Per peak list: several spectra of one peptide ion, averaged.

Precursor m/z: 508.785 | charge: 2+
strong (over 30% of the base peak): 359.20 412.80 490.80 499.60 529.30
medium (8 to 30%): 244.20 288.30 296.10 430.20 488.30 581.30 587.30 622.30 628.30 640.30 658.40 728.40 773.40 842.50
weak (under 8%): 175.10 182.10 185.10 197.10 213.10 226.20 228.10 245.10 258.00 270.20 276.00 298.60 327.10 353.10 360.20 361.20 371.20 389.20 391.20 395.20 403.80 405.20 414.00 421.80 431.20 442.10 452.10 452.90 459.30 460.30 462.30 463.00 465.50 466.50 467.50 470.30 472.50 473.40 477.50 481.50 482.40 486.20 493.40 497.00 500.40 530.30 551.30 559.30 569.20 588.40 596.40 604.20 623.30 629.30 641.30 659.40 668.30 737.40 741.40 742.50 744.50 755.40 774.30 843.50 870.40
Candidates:
1. SSTLVVADPK, 0.99
Modifications: none
Chemical formula: C44H77N11O16
Share of listed intensity explained: 60%
Cleavages seen: 7 of 9
Organism: Schizosaccharomyces pombe
Order taken from the database: P9-K10
Assignments:
175.10: b2
226.20: y2-H2O
244.20: y2
359.20: y3
360.20: y3 isotope
389.20: b4
412.80: y8-H2O^2+
421.80: y8^2+
430.20: y4
431.20: y4 isotope
470.30: b5-H2O
488.30: b5
499.60: precursor-H2O^2+
529.30: y5
530.30: y5 isotope
587.30: b6
588.40: b6 isotope
628.30: y6
629.30: y6 isotope
640.30: b7-H2O
641.30: b7-H2O isotope
658.40: b7
659.40: b7 isotope
741.40: y7
742.50: y7 isotope
755.40: b8-H2O
773.40: b8
774.30: b8 isotope
842.50: y8
843.50: y8 isotope

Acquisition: Origin (species): Schizosaccharomyces pombe. The fragments were produced by CID. Fragments were measured at unit resolution, so match them within 0.5 m/z.